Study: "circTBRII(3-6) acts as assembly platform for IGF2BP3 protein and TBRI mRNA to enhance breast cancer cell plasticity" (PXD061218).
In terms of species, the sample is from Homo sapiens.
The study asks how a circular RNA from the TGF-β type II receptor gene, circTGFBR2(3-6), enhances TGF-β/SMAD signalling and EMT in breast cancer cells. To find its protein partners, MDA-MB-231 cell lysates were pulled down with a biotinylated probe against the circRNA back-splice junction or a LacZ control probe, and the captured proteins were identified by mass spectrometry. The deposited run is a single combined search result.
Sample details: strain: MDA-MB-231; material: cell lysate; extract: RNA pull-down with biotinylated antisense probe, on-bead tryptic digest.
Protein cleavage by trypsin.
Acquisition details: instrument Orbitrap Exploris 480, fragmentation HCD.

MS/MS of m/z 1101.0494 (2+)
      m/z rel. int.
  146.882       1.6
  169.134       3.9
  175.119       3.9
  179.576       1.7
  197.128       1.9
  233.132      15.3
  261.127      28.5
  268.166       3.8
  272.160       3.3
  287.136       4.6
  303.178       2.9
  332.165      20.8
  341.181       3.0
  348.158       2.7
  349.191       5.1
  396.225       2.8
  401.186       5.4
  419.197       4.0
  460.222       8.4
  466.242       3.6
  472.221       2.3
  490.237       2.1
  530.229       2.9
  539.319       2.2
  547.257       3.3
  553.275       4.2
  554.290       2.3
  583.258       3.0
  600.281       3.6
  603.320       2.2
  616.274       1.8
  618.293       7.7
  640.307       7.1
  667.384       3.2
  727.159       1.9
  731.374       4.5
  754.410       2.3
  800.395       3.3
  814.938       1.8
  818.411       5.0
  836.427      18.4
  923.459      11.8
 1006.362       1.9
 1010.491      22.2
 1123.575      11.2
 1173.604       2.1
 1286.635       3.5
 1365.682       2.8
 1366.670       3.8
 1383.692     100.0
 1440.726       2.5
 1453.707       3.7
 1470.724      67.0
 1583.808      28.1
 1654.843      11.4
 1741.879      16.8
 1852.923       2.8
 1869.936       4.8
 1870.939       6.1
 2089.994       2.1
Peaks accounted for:
y1	175.12
y2	303.18
y3	466.24
y4	553.28
y5	640.31
y7	836.43
y8	923.46
y9	1010.49
y10	1123.58
y11	1286.64
y12	1383.69
y13	1470.72
y14	1583.81
y15	1654.84
y16	1741.88
y17	1869.94
b2	261.13
b3	332.17
b4	460.22
b5	547.26
b6	618.29
b7	731.37
b8	818.41
b13	1365.68
y12-NH3	1366.67
y13-NH3	1453.71
y17-NH3	1852.92
b2-CH4SO	197.13
b3-CH4SO	268.17
b4-CH4SO	396.23
b5-NH3	530.23
b6-CH4SO	554.29
b6-H2O	600.28
b8-CH4SO	754.41
b8-H2O	800.40
b11-H2O	1173.60
a2	233.13
SAL internal	272.16
AQS internal	287.14
SPY internal	348.16
y17 M+1	1870.94
Sequence: M[Oxidation]LAQSALSPYLSSPVSSYQR
Posterior probability: 99%
Modified residues: oxidation on M1
Formula: C96H153N25O32S
Monoisotopic mass: 2200.0834 Da
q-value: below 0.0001
Protein's organism: Homo sapiens
Order taken from the database: M1-L2, P14-V15